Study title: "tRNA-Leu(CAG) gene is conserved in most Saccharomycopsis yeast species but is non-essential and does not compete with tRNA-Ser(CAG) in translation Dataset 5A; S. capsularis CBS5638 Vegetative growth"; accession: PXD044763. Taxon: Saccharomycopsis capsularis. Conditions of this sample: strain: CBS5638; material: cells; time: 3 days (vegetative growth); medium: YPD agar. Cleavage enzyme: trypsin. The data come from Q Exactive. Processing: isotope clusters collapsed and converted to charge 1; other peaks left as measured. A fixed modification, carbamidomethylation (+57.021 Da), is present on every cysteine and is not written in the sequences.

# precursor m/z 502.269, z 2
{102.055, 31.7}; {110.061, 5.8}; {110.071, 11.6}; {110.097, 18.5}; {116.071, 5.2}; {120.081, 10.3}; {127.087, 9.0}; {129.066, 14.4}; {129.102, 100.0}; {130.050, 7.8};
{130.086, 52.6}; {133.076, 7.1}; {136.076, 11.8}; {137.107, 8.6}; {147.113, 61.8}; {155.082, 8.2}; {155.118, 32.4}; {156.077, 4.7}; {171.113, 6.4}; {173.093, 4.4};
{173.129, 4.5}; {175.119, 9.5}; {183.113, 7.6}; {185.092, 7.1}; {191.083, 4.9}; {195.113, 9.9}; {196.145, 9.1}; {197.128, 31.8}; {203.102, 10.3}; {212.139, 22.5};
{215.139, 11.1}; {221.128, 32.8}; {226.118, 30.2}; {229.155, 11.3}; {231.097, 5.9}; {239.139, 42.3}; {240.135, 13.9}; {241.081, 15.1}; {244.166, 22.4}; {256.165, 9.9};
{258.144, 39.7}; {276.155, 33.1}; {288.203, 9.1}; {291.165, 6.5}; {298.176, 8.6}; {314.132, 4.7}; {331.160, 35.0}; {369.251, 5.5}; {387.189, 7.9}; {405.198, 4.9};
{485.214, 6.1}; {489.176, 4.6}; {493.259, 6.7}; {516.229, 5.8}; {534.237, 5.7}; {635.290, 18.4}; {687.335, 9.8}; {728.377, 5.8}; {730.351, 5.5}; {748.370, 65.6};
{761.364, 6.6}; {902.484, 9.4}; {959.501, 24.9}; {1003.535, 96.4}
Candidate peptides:
#1 (+26)-TKLTEEEK (probable, 85%)
Mods: an acetaldehyde adduct on the N-terminus | Calculated monoisotopic mass: 1002.5233 Da | Bond coverage: 6 of 7 | Protein: Alpha-S2-casein (CSN1S2, P02663) | Residues: 166-173
Explained peaks:
- 102.055: E immonium
- 129.102: y1-H2O
- 130.086: y1-NH3
- 147.113: y1
- 239.139: b2-NH3
- 256.165: b2
- 258.144: y2-H2O
- 276.155: y2
- 291.165: b5-H2O^2
- 369.251: b3
- 387.189: y3-H2O
- 405.198: y3
- 493.259: precursor-H2O^2
- 516.229: y4-H2O
- 534.237: y4
- 635.290: y5
- 728.377: b6
- 730.351: y6-H2O
- 748.370: y6
- 1003.535: precursor